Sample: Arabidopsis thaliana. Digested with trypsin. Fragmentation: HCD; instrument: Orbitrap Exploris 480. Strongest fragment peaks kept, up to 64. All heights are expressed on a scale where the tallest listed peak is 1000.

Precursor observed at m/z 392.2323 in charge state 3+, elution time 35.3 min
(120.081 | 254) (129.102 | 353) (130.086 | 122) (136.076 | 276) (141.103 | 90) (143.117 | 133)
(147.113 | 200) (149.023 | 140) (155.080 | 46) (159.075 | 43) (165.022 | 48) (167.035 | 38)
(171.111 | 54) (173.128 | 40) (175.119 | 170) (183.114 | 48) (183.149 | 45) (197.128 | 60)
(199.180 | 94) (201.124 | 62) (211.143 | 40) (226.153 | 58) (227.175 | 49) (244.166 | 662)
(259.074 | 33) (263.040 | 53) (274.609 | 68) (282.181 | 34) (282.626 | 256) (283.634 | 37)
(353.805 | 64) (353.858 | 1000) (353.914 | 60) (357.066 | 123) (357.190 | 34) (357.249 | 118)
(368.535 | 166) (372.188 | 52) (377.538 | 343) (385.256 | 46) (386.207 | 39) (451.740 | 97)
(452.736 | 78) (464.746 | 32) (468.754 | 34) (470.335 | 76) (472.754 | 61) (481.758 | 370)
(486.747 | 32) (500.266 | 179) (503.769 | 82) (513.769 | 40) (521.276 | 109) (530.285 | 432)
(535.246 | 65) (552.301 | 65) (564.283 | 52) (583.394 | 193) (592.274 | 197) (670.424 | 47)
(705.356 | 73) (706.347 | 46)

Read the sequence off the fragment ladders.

The neutral mass is 1173.675 Da for the 3+ precursor at m/z 392.2323.

Here is the y series, read from the C-terminus and starting from water plus a proton (19.018):
y1 147.113: +128.095 = K
y2 244.166: +97.053 = P
y3 357.249: +113.083 = L/I
y4 470.335: +113.086 = L/I
Delta mass, final y ion to intact peptide (MH+): 704.35 = an open gap

b series, N-terminal residue first, counted from a proton (1.007):
b? 372.188: +371.181 = an open gap
b? 535.246: +163.058 = Y
b? 592.274: +57.028 = G
b? 705.356: +113.082 = L/I

Combined: {371.181}YGLLLPK. These steps give only the mass of each gap. Leu and Ile weigh the same, so both are written L.

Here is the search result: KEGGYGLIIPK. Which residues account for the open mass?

The gap of 371.181 is KEGG, calculated 371.180.
The whole peptide comes to 1173.676 Da, against 1173.675 measured.

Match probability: 99%
Assigned peaks: y1-H2O at 129.102; y1-NH3 at 130.086; imm(Y) at 136.076; y1 at 147.113; y2-H2O at 226.153; y2 at 244.166; y3 at 357.249; b4 at 372.188; y4 at 470.335; b5 at 535.246; b6 at 592.274; b7 at 705.356